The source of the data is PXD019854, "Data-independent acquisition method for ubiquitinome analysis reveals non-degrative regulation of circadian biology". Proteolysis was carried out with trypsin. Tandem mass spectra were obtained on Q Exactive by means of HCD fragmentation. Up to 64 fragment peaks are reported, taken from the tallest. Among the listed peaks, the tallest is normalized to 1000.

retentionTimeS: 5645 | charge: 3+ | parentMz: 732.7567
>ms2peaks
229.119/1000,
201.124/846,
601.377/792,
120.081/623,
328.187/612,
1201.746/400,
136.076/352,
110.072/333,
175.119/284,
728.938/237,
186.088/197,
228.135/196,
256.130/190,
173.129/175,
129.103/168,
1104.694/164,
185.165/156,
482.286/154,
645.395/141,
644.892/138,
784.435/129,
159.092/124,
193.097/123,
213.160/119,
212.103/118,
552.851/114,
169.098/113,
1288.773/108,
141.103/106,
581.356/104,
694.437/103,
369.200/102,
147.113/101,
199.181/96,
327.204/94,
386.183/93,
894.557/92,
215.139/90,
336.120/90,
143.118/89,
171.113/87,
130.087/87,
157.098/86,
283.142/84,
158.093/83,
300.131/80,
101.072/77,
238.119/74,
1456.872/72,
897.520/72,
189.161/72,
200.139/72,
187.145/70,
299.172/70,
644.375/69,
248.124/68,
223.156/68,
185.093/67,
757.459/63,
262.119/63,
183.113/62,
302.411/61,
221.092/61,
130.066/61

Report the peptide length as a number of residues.
20 residues.

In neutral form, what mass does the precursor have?
Using (m/z − 1.00728) × 3, the mass is 2195.248 Da.

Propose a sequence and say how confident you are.
DIVINANPASPPLSLLVLH(cam)R (90%)

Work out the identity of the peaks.
175.119	y1
369.200	y2
482.286	y3
581.356	y4
694.437	y5
894.557	y7
1104.694	y9
552.851	y9^2
1201.746	y10
601.377	y10^2
1288.773	y11
644.892	y11^2
1456.872	y13
728.938	y13^2
229.119	b2
328.187	b3
158.093	y1-NH3
201.124	a2
141.103	internal-PA-CO
157.098	internal-SP-CO
169.098	internal-PA
185.093	internal-SP
185.165	internal-IV-CO
186.088	internal-NA
200.139	internal-IN-CO
212.103	internal-NP
213.160	internal-IV
228.135	internal-IN
238.119	internal-PAS-H2O
256.130	internal-PAS
283.142	internal-ANP
299.172	internal-INA
300.131	internal-NAN
327.204	internal-VIN
110.072	Imm-H
645.395	y11^2 isotope

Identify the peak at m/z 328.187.
The peak at m/z 328.187 is b3: the first 3 residues (DIV), charge 1+.

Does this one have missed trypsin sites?
Zero.